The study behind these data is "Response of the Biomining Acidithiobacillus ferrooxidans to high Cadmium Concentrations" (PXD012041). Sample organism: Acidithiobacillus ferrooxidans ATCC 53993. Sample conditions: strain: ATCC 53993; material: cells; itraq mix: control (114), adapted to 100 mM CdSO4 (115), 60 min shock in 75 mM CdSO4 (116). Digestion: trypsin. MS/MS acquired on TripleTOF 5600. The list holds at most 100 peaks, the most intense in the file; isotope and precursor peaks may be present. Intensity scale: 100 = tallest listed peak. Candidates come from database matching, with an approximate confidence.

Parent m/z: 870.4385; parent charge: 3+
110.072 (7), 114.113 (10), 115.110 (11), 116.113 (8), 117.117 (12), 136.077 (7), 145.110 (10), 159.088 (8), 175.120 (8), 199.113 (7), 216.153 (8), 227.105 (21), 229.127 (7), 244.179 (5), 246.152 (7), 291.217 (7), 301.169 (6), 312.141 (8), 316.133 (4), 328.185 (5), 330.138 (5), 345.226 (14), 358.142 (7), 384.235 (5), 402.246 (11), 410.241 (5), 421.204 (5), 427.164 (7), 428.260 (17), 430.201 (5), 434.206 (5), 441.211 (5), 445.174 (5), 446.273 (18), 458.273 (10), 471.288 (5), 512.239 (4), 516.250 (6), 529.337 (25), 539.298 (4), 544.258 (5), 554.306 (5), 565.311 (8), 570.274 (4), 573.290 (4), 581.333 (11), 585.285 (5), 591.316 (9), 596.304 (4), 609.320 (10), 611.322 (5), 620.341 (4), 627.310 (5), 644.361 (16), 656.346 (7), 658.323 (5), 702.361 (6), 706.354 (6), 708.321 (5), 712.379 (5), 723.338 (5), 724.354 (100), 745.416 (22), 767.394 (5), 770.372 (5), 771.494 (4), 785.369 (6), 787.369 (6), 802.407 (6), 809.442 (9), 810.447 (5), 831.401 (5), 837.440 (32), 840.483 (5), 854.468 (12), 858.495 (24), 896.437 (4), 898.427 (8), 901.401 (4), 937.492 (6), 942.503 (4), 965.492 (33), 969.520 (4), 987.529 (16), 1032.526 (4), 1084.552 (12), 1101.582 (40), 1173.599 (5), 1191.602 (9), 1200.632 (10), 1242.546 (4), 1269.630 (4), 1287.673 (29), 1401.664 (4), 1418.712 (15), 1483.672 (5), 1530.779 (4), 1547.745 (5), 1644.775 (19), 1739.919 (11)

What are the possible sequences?
[iTRAQ4plex]-VTTYDLQPEMSVNELTDALVAR
Assignment confidence: very strong, 99%

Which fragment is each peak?
114.113 = reporter ion, 115.110 = reporter ion, 116.113 = reporter ion, 117.117 = reporter ion, 136.077 = Imm-Y, 175.120 = y1, 229.127 = y2-NH3, 244.179 = b1, 246.152 = y2, 345.226 = b2, 358.142 = internal-PEM, 428.260 = b3-H2O, 446.273 = b3, 529.337 = y5, 581.333 = a4, 591.316 = b4-H2O, 609.320 = b4, 644.361 = y6, 706.354 = b5-H2O, 724.354 = b5, 745.416 = y7, 809.442 = a6, 810.447 = a6 isotope, 837.440 = b6, 840.483 = y8-H2O, 858.495 = y8, 965.492 = b7, 969.520 = y9-H2O, 987.529 = y9, 1084.552 = y10-NH3, 1101.582 = y10, 1173.599 = b9-H2O, 1191.602 = b9, 1200.632 = y11, 1287.673 = y12, 1401.664 = y13-NH3, 1418.712 = y13, 1547.745 = y14, 1644.775 = y15

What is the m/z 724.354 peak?
That peak, m/z 724.354, is b5: the first 5 residues (VTTYD), charge 1+.

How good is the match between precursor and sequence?
Theoretical m/z = 870.4465, thus error = -9.2 ppm.